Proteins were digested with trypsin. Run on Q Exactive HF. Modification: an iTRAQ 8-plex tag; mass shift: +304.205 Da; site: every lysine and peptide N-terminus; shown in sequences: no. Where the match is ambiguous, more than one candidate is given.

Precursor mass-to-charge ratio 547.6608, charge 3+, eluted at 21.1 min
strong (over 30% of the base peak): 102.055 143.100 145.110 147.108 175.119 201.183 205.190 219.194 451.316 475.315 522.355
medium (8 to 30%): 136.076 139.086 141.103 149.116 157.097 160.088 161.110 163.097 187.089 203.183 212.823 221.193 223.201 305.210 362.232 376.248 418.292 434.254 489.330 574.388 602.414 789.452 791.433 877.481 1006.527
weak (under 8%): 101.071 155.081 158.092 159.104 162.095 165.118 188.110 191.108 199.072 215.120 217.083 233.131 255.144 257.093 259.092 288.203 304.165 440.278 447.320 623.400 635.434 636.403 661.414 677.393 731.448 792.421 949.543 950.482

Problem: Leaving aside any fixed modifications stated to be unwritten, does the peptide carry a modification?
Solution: No reportable modification.

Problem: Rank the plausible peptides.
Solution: GLVSSEELAK, probability 0.99

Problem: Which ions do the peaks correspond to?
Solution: 102.055 -> imm(E) | 305.210 -> whole tag | 362.232 -> b1 | 447.320 -> a2 | 451.316 -> y1 | 475.315 -> b2 | 522.355 -> y2 | 574.388 -> b3 | 635.434 -> y3 | 661.414 -> b4 | 877.481 -> b6 | 1006.527 -> b7